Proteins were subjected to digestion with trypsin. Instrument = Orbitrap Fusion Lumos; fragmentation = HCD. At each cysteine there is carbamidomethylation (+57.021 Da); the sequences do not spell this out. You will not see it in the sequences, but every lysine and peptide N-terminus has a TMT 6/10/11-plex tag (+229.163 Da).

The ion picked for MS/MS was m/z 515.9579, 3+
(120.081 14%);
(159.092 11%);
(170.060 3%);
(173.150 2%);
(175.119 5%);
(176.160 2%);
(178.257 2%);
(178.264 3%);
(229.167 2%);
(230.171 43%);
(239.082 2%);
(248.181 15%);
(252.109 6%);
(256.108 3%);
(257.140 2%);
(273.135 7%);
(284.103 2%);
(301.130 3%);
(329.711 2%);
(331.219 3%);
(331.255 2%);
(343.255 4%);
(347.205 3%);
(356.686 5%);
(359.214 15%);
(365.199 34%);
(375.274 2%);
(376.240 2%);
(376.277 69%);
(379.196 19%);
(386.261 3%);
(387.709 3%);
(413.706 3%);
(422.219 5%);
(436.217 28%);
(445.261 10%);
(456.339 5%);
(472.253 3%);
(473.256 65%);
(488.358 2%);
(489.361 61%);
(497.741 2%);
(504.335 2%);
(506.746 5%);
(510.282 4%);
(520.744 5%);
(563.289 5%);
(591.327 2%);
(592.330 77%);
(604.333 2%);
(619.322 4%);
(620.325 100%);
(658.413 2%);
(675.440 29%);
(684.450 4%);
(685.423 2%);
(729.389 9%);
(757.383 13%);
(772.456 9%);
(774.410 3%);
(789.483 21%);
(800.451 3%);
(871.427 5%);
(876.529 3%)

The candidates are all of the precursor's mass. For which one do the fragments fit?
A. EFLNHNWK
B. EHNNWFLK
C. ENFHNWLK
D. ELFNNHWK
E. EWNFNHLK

Answer: C
The b and y ion matches total 2 for A, 3 for B, 11 for C, 2 for D and 3 for E.

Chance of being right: 99%
Fragment ions:
- imm. F, 120.081
- imm. W, 159.092
- tag ion, 230.171
- internal HN, 252.109
- internal NW-CO, 273.135
- internal NW, 301.130
- y3-NH3 2+, 329.711
- a1, 331.219
- b1, 359.214
- y1, 376.277
- b4 2+, 379.196
- b5 2+, 436.217
- a2, 445.261
- b2, 473.256
- y2, 489.361
- precursor-NH3 3+, 510.282
- b6-NH3 2+, 520.744
- a3, 592.330
- b3, 620.325
- y3-NH3, 658.413
- y3, 675.440
- a4, 729.389
- b4, 757.383
- y4-NH3, 772.456
- y4, 789.483
- b5, 871.427